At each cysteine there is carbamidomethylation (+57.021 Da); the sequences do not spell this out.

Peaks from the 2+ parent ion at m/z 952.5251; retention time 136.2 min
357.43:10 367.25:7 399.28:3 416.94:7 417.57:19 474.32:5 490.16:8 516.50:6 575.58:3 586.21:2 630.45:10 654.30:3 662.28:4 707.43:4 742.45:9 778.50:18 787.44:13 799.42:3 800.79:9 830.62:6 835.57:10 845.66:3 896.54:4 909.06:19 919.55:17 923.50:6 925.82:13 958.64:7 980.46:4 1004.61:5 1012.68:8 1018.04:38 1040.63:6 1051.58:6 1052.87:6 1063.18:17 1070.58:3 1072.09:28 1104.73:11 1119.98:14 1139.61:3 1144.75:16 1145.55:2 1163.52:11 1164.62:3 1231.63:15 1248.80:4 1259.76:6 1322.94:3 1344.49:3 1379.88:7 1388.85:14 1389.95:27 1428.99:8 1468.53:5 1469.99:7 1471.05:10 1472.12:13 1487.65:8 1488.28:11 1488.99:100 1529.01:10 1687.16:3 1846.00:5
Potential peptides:
  DIFTPLFLGASLIVPTAE: 90%
Modifications: none | Theoretical neutral mass: 1903.0343 Da | Precursor mass error: +0.7 ppm | Matched intensity: 19% | Taxon: Schizosaccharomyces pombe | Measured neutral mass: 1903.036 Da
Assigned peaks: 399.28 (y4-H2O), 417.57 (y4), 516.50 (y5), 742.45 (y7), 919.55 (a8), 1004.61 (b9), 1052.87 (y11-H2O), 1144.75 (b11-H2O), 1145.55 (b11-H2O isotope), 1388.85 (b13), 1469.99 (b14-H2O), 1488.28 (b14), 1529.01 (y15)

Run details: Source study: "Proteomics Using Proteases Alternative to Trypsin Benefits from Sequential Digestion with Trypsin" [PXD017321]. Organism: Schizosaccharomyces pombe OY26. Conditions of this sample: strain: oy26; material: whole cell lysate; extract: in-gel digest with AspN. Cleaved with Asp-N. Instrument and fragmentation method: LTQ Orbitrap Elite, CID. The fragment scans are low resolution (about ±0.5 m/z).